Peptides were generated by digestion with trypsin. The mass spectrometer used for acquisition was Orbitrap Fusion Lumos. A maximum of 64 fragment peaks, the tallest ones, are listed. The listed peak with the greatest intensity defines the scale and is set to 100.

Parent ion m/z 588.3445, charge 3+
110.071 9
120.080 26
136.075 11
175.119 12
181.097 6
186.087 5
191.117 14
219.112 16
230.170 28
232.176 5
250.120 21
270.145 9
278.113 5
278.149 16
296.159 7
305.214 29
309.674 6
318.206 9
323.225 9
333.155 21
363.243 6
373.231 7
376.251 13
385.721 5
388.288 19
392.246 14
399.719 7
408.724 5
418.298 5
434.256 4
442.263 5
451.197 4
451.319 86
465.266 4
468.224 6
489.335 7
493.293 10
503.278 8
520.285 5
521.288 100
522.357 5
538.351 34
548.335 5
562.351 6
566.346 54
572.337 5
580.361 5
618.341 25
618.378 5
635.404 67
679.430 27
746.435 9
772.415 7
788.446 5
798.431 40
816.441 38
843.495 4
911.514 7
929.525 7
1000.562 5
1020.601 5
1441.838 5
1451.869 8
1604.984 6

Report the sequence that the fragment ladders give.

Neutral precursor mass: 1762.012 Da, from m/z 588.3445 at charge 3+.

We read the y series from the C-terminus, starting from water plus a proton (19.018):
y1 451.319: +432.301 = K(+304.21)
y2 538.351: +87.032 = S
y3 635.404: +97.053 = P
Gap from the last y ion to MH+: 1127.61 = unidentified residues

b fragments, read from the N-terminus, starting with one proton (1.007):
b1 392.246: +391.239 = S with the terminal +304.21
b2 521.288: +129.042 = E
b3 618.341: +97.053 = P
b5 816.441: +198.100 = a gap (could be P + T, in either order)
b6 929.525: +113.084 = L/I
b7 1000.562: +71.037 = A

The complement of y 635.404 lies 128.06 from b 1000.562: Q

These steps get as far as (+304.21)-SEP[198.100 Da]LAQPSK(+304.21), leaving the gaps open. L stands for leucine or isoleucine, which have the same mass.

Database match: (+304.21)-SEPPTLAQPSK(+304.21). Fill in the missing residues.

Gap 198.100 -> PT (198.100)
Peptide mass: 1762.012 Da (calculated).

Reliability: almost certain
Fragment assignments:
ion	m/z
internal-PPT-H2O	278.15
internal-PPT	296.16
intact tag	305.21
y3++	318.21
y4-H2O++	373.23
b1	392.25
y1	451.32
a2	493.29
b2-H2O	503.28
b2	521.29
y2	538.35
b3	618.34
y3-NH3	618.38
y3	635.40
y4-NH3	746.44
a5	788.45
b5-H2O	798.43
b5	816.44
b6-H2O	911.51
b6	929.53
b7	1000.56